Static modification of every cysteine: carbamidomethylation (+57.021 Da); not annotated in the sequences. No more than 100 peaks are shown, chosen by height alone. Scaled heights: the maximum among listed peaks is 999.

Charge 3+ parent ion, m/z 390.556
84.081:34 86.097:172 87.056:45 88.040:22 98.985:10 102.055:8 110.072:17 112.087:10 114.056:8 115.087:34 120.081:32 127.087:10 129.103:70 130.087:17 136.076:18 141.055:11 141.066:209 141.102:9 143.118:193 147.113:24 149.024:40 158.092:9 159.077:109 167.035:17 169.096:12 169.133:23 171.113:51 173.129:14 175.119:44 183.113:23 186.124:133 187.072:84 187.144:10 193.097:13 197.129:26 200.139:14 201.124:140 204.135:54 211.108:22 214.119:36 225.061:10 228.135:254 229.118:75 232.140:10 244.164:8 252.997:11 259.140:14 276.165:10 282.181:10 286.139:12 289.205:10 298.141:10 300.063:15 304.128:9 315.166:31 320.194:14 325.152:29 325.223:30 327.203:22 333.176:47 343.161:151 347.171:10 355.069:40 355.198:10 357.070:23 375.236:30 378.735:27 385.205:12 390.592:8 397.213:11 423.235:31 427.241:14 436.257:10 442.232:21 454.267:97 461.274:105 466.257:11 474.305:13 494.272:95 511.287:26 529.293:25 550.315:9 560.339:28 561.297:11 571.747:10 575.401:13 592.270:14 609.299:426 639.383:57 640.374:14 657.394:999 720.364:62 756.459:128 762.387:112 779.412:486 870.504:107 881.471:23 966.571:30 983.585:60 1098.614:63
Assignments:
147.113	y1
204.135	y2
333.176	y3
461.274	y4
560.339	y5
657.394	y6
756.459	y7
378.735	y7++
870.504	y8
983.585	y9
1098.614	y10
187.072	b2
129.103	y1-H2O
130.087	y1-NH3
186.124	y2-H2O
315.166	y3-H2O
639.383	y6-H2O
640.374	y6-NH3
320.194	y6-H2O++
427.241	y8-NH3++
966.571	y9-NH3
159.077	a2
325.223	internal-PVK
327.203	internal-LNV
343.161	internal-DLN
442.232	internal-DLNV
454.267	internal-PVKE
511.287	internal-PVKEG
84.081	imm. K-NH3
86.097	imm. L/I
87.056	imm. N
88.040	imm. D
102.055	imm. E
Putative peptide: ADLNVPVKEGK (very high, 99%)
Modifications: none
Calculated mass: 1168.6452 Da
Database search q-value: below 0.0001
Measured neutral mass: 1168.646 Da

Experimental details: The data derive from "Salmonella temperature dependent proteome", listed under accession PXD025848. The sample is from Salmonella enterica subsp. enterica serovar Typhimurium str. 14028S. Late-log cells lysed in 9.3 M urea; DTT reduction, iodoacetamide alkylation, LysC/trypsin digestion; nano-LC on PepMap C18 (50 cm, 180 min gradient) with Q Exactive Plus, data-dependent MS/MS, label-free quantification. The sample: strain: 14028s (NCTC 12023); genotype: wild type; material: whole cell lysate; treatment: growth temperature 20 °C; medium: LB medium. Enzyme used for proteolysis: trypsin.